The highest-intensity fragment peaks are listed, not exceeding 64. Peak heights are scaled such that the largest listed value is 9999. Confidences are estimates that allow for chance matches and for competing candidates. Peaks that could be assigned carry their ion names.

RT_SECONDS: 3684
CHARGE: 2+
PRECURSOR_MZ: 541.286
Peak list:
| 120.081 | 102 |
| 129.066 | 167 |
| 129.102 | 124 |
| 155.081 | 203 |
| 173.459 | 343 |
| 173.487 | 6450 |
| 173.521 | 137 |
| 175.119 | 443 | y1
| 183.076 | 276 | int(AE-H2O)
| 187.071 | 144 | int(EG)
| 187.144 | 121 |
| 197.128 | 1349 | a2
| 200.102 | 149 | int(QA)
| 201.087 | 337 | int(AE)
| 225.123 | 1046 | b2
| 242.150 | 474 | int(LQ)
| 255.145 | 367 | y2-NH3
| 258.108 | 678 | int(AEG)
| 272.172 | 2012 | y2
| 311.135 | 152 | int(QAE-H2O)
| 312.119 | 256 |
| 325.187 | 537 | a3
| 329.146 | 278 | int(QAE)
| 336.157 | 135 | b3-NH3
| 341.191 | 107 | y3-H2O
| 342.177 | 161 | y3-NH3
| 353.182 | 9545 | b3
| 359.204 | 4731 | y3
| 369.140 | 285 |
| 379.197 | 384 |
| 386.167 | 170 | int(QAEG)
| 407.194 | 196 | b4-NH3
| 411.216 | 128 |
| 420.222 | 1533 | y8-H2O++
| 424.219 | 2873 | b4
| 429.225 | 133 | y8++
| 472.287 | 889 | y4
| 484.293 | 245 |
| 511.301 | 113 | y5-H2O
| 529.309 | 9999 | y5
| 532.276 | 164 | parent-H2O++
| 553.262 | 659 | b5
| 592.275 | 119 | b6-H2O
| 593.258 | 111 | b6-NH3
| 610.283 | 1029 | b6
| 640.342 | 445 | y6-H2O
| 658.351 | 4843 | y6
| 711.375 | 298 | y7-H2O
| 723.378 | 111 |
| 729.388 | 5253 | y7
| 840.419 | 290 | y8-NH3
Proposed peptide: (pyro)-QLQAEGLSPR
Confidence: near certain
Other candidates: none found
Modifications: cyclisation to pyroglutamate on the N-terminus | Molecular formula: C46H76N14O16 | Theoretical neutral mass: 1080.5564 Da | Matched intensity: 85% | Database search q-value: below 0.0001 | Neutral mass: 1080.557 Da | Order not fixed by the main ion series: Q1-L2

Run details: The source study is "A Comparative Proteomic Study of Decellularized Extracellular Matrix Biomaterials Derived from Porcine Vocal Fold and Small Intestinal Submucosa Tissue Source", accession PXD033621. This one is from Sus scrofa. Sample details: material: vocal fold; treatment: decellularized. Proteins were digested with trypsin. Data acquired on Orbitrap Fusion.